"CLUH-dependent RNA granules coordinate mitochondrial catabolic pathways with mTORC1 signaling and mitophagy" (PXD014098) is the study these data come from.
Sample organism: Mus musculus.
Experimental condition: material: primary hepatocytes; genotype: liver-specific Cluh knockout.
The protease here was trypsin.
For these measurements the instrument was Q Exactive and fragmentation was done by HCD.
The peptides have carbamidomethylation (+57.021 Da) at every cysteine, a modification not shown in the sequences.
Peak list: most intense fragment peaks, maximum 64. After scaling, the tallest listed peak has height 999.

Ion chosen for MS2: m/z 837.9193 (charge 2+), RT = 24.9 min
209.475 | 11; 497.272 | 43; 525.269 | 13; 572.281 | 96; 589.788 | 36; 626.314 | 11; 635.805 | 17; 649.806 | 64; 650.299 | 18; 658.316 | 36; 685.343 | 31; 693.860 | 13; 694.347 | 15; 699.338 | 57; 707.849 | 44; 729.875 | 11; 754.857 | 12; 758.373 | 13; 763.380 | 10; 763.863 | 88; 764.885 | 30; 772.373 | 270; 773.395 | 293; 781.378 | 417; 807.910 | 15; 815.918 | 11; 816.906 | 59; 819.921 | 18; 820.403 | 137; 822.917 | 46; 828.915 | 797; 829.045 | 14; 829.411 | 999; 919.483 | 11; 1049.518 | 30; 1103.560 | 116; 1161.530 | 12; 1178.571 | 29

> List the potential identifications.
ESAQRPSHREHVEL, high

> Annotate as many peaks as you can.
| m/z | ion |
|---|---|
| 497.272 | y4 |
| 626.314 | y5 +E |
| 919.483 | y7 +HR |
| 1103.560 | y9 +PS |
| 729.875 | y12²⁺ +AQR |
| 773.395 | y13²⁺ +S |
| 572.281 | b5 |
| 1049.518 | b9 |
| 525.269 | b9²⁺ |
| 1178.571 | b10 +E |
| 589.788 | b10²⁺ |
| 658.316 | b11²⁺ +H |
| 707.849 | b12²⁺ +V |
| 772.373 | b13²⁺ +E |
| 764.885 | y13-NH3²⁺ |
| 1161.530 | b10-NH3 |
| 649.806 | b11-NH3²⁺ |
| 699.338 | b12-NH3²⁺ |
| 763.380 | b13-H2O²⁺ |
| 763.863 | b13-NH3²⁺ |
| 828.915 | prec-H2O²⁺ |
| 829.411 | prec-NH3²⁺ |

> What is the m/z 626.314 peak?
The ion y5 gives the peak at m/z 626.314; it corresponds to the last 5 residues (EHVEL), charge 1+.

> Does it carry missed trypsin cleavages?
1 in total, after R9.

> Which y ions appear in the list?
y4, y5, y7, y9, y12 and y13.